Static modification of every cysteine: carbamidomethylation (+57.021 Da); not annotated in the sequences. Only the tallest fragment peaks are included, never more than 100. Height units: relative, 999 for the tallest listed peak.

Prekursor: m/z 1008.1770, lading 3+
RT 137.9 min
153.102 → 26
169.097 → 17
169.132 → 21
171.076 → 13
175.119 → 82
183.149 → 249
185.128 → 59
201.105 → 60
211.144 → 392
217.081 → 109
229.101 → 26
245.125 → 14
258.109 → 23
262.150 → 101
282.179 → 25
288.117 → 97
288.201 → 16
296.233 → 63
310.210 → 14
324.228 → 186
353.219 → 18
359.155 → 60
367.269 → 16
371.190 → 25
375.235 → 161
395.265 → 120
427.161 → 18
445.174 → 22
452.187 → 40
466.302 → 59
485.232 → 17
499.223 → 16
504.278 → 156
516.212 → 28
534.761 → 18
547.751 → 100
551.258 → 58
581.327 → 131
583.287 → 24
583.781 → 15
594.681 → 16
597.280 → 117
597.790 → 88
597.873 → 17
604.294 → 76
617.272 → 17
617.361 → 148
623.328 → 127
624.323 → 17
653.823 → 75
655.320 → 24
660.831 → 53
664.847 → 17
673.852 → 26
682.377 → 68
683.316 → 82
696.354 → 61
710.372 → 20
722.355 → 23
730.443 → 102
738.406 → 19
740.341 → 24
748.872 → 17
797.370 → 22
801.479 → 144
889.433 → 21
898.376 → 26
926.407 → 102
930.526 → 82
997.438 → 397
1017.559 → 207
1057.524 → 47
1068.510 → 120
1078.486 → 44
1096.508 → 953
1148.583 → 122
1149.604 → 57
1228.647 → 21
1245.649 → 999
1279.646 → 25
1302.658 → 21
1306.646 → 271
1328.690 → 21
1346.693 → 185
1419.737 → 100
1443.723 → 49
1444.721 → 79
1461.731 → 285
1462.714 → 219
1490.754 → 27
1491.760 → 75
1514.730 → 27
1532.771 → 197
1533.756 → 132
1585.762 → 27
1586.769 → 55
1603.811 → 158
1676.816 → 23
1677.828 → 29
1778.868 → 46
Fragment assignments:
- 175.119: y1 +R
- 262.150: y2 +S
- 375.235: y3 +I
- 504.278: y4 +E
- 617.361: y5 +L
- 730.443: y6 +L
- 801.479: y7 +A
- 930.526: y8 +E
- 1017.559: y9 +S
- 1148.583: y10 +M
- 1245.649: y11 +P
- 623.328: y11++
- 1346.693: y12 +T
- 673.852: y12++
- 1461.731: y13 +D
- 1532.771: y14 +A
- 1603.811: y15 +A
- 683.316: b6
- 740.341: b7 +G
- 797.370: b8 +G
- 926.407: b9 +E
- 997.438: b10 +A
- 499.223: b10++
- 1096.508: b11 +V
- 597.280: b12++ +P
- 1306.646: b13 +L
- 653.823: b13++
- 1419.737: b14 +I
- 710.372: b14++
- 1490.754: b15 +A
- 1676.816: b17 +AD
- 889.433: b18++ +T
- 245.125: y2-NH3
- 1328.690: y12-H2O
- 664.847: y12-H2O++
- 1443.723: y13-H2O
- 1444.721: y13-NH3
- 722.355: y13-H2O++
- 1514.730: y14-H2O
- 1585.762: y15-H2O
- 1586.769: y15-NH3
- 169.097: b2-H2O
- 1078.486: b11-H2O
- 655.320: a6
- 1068.510: a11
- 183.149: int(PL-CO)
- 185.128: int(IA)
- 201.105: int(PM-CO)
- 211.144: int(PL)
- 217.081: int(DT)
- 229.101: int(PM)
- 258.109: int(GEA)
- 288.117: int(ADT)
- 310.210: int(VPL)
- 324.228: int(PLI)
- 359.155: int(AADT)
- 371.190: int(IAAD)
- 395.265: int(PLIA)
- 445.174: int(DTPM)
- 466.302: int(PLIAA)
- 516.212: int(PMSEA)
- 581.327: int(PLIAAD)
- 1677.828: b17 isotope
Candidate sequences:
1. VSDLMHGGEAVPLIAADTPMSEALLEISR (0.99)
Modifications: none; Monoisotopic mass: 3021.5151 Da; Matched intensity: 83%; Bond coverage: 23 of 28; Protein's organism: Ruegeria pomeroyi; Observed mass: 3021.509 Da

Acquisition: The study's record names Alteromonas macleodii and Ruegeria pomeroyi DSS-3. Experimental condition: strain: DSS-3; material: cells; medium: acetate. enzyme=trypsin. Instrument = Orbitrap Fusion.